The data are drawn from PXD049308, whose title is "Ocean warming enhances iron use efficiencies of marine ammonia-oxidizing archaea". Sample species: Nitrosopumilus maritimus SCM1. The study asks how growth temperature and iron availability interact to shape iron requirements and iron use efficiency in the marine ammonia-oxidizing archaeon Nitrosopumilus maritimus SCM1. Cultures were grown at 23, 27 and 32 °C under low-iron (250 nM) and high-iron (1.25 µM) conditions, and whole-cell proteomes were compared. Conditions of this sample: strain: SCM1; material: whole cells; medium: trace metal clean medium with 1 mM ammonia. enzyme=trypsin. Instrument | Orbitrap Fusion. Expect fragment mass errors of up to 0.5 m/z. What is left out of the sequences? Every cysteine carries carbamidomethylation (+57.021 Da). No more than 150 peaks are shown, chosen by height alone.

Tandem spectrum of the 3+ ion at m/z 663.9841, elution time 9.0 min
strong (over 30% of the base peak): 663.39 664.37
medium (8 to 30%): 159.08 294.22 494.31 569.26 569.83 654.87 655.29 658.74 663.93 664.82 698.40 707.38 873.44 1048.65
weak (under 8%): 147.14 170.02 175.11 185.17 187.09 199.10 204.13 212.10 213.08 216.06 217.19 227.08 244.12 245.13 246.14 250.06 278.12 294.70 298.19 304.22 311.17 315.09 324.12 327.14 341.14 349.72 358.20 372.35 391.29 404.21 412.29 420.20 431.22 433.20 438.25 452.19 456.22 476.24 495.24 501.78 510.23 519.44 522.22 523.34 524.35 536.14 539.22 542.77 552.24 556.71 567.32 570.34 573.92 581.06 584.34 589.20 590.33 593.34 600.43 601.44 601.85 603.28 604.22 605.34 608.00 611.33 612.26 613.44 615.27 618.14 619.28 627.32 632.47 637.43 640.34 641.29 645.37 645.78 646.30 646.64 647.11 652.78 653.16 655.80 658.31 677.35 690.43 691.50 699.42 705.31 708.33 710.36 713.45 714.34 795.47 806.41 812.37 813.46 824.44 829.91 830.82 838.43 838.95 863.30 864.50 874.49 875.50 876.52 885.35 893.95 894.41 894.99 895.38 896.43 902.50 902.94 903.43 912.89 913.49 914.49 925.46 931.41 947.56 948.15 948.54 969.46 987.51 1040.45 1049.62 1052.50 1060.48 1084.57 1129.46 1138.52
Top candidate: WQENKDFETNPNDKPK
Assignment confidence: 0.99
Modified residues: none; Molecular formula: C87H128N24O30; Monoisotopic mass: 1988.9228 Da; Precursor error: +3.8 ppm; Explained intensity: 11%; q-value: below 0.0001; Protein's organism: Nitrosopumilus maritimus
Fragment assignments: 698.40 is y6, 159.08 is imm. W, 913.49 is y8, 699.42 is y6 iso1, 244.12 is y2, 349.72 is y6++, 147.14 is y1, 914.49 is y8 iso1, 315.09 is b2, 812.37 is y7, 652.78 is y11++, 372.35 is y3, 838.43 is y14++, 902.50 is y15++, 539.22 is b8++